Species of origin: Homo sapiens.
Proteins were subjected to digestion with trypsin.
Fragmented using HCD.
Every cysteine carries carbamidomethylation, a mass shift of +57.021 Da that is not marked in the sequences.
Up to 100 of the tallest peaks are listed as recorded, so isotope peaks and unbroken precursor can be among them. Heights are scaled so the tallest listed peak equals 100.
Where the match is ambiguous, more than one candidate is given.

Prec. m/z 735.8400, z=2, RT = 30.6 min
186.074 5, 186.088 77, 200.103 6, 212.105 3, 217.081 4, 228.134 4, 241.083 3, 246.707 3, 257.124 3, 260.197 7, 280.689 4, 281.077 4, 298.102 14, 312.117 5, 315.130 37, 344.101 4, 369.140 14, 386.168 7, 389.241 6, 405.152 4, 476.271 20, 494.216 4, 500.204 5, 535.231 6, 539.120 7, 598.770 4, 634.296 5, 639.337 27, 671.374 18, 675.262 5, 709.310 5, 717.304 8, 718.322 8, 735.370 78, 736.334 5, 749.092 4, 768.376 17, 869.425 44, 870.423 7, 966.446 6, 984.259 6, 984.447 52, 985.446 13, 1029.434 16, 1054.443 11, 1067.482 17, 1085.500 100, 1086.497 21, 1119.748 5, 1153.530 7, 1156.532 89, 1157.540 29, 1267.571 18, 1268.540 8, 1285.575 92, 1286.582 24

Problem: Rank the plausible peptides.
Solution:
1) GQEATDTEYSEIK [99%]

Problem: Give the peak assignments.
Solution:
186.088 b2
217.081 int. TD
260.197 y2
298.102 b3-NH3
315.130 b3
369.140 b4-NH3
386.168 b4
389.241 y3
476.271 y4
639.337 y5
768.376 y6
869.425 y7
870.423 y7 M+1
966.446 y8-H2O
984.447 y8
985.446 y8 M+1
1067.482 y9-H2O
1085.500 y9
1086.497 y9 M+1
1156.532 y10
1157.540 y10 M+1
1267.571 y11-H2O
1285.575 y11
1286.582 y11 M+1

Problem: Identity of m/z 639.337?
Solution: It is y5 at m/z 639.337: the last 5 residues (YSEIK), charge 1+.

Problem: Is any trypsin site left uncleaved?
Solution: Zero missed sites.